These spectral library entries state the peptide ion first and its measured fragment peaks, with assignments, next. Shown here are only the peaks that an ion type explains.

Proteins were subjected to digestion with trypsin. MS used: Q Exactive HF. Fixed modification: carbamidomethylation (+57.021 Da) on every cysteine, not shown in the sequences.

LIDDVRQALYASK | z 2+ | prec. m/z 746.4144
129.102 | 7747 y1-H2O
130.087 | 3473 y1-NH3
136.076 | 7246 Imm-Y
147.113 | 6404 y1
199.180 | 4913 a2
216.135 | 1944 y2-H2O
227.177 | 1132 b2
234.145 | 9999 y2
305.183 | 5163 y3
468.249 | 3312 y4
518.303 | 5827 y9++
575.819 | 1102 y10++
633.333 | 1106 y11++
737.408 | 1164 precursor-H2O++
737.904 | 2292 precursor-NH3++
911.503 | 1946 b8
1024.576 | 6404 b9
1187.646 | 4558 b10
1258.691 | 5469 b11
1265.660 | 2382 y11
1345.727 | 2177 b12
Conf.: 99%

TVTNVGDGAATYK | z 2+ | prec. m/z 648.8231
129.102 | 2442 y1-H2O
130.087 | 590 y1-NH3
136.075 | 396 Imm-Y
147.112 | 723 y1
173.129 | 9999 a2
188.105 | 392 int TN-CO
201.123 | 5341 b2
216.098 | 5346 int TN
302.170 | 455 b3
310.177 | 516 y2
315.167 | 625 int VTN
398.203 | 537 b4-H2O
411.224 | 1220 y3
416.215 | 607 b4
482.260 | 460 y4
515.283 | 613 b5
610.320 | 2549 y6
725.341 | 2068 y7
782.367 | 9677 y8
881.440 | 2470 y9
995.472 | 1426 y10
1096.527 | 2802 y11
Conf.: 99%

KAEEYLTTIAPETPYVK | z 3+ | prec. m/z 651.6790
136.076 | 1111 Imm-Y
147.113 | 827 y1
199.108 | 656 int TP
227.103 | 847 int PE
246.181 | 596 y2
261.124 | 752 int PY
328.150 | 1008 int PET
360.192 | 808 int PYV
417.223 | 4616 y7++
459.731 | 1930 b8-H2O++
506.298 | 3408 y4
588.263 | 579 int PETPY
607.347 | 1986 y5
621.286 | 1698 b5
687.334 | 930 int PETPYV
734.371 | 1665 b6
736.386 | 1173 y6
815.431 | 590 y7-H2O
817.410 | 1716 b7-H2O
833.440 | 9999 y7
904.478 | 2898 y8
918.456 | 3567 b8-H2O
936.467 | 4104 b8
1031.541 | 643 b9-H2O
1049.543 | 850 b9
Conf.: 99%

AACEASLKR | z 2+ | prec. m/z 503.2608
84.081 | 2099 Imm-K-NH3
115.087 | 3458 a2
133.043 | 9907 Imm-C(cam)
143.081 | 2826 b2
175.119 | 9999 y1
432.224 | 8785 y7++
467.741 | 6021 y8++
494.255 | 1916 precursor-H2O++
574.360 | 6114 y5
703.411 | 6266 y6
863.437 | 2447 y7
Conf.: 99%

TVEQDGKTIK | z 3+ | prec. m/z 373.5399
84.045 | 1912 Imm-E-H2O
84.081 | 3844 Imm-K-NH3
86.097 | 3056 Imm-L/I
101.072 | 1286 Imm-Q
129.102 | 9267 y1-H2O
130.086 | 4633 y1-NH3
147.113 | 6661 y1
173.129 | 9999 a2
201.125 | 2089 b2
260.197 | 683 y2
273.684 | 1196 y5++
361.245 | 620 y3
386.717 | 1285 y7-NH3++
450.743 | 3899 y8-H2O++
546.362 | 673 y5
661.389 | 1896 y6
Conf.: 99%

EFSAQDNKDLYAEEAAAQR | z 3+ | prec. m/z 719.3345
173.092 | 1726 int AE-CO
175.119 | 3178 y1
201.087 | 1980 int AE
201.123 | 9140 int DL-CO
229.118 | 2656 int DL
249.123 | 5224 a2
346.138 | 2142 b3-H2O
374.215 | 2929 y3
445.250 | 5356 y4
516.289 | 8412 y5
645.332 | 7172 y6
774.373 | 7402 y7
845.413 | 9999 y8
940.455 | 3203 y17++
1008.477 | 3259 y9
1017.432 | 2732 b9-H2O
1035.446 | 1870 b9
1130.499 | 3300 b10-H2O
1148.517 | 2326 b10
Conf.: 99%